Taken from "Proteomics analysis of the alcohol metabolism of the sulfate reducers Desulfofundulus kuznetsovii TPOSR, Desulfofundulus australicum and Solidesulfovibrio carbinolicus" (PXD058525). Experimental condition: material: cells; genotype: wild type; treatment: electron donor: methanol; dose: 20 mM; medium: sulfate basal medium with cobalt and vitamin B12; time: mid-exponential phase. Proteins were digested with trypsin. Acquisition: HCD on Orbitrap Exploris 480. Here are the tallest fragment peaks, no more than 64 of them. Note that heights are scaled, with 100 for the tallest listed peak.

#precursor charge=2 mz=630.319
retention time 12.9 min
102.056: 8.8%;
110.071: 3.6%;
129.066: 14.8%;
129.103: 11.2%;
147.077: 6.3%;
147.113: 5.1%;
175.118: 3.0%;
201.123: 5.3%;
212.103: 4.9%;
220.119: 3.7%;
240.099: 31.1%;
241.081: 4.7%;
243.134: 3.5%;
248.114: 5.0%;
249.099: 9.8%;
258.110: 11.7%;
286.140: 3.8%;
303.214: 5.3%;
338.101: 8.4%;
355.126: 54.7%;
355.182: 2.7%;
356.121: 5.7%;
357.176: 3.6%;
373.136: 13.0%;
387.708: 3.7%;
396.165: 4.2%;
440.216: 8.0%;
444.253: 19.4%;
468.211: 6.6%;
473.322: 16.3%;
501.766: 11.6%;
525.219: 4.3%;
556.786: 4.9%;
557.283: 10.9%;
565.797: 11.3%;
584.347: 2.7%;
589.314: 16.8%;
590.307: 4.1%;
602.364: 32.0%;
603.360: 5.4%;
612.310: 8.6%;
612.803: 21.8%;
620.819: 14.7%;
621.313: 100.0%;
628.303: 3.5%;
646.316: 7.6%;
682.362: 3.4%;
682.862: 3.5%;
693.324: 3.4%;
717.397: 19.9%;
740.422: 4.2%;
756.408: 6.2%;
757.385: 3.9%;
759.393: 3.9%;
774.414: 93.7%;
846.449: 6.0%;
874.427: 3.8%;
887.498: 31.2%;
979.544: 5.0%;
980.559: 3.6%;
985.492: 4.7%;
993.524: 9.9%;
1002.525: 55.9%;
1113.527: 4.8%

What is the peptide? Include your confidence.
  EQDLGDEGLRK, 0.99

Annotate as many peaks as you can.
precursor-H2O++ 621.313
y(7)+ 774.414
y(9)+ 1002.525
b(3)-H2O+ 355.126
y(5)+ 602.364
y(8)+ 887.498
b(2)-H2O+ 240.099
y(6)+ 717.397
y(8)++ 444.253
y(4)+ 473.322
b(3)+ 373.136
b(2)+ 258.110
y(9)++ 501.766
y(10)++ 565.797
y(1)-H2O+ 129.103
y(10)-NH3++ 557.283
a(1)+ 102.056
b(4)-H2O+ 468.211
y(7)-H2O+ 756.408
y(2)+ 303.214
y(1)+ 147.113
y(10)-H2O++ 556.786
b(10)+ 1113.527
y(9)-NH3+ 985.492
b(2)-NH3+ 241.081
y(7)-NH3+ 757.385
internal-DLG 286.140
y(7)++ 387.708
internal-QDL 357.176

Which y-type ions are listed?
y1, y2, y4, y5, y6, y7, y8, y9 and y10.

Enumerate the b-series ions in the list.
b2, b3 and b10.

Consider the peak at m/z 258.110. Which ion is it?
m/z 258.110, ion b(2)+, the first 2 residues (EQ), charge 1+.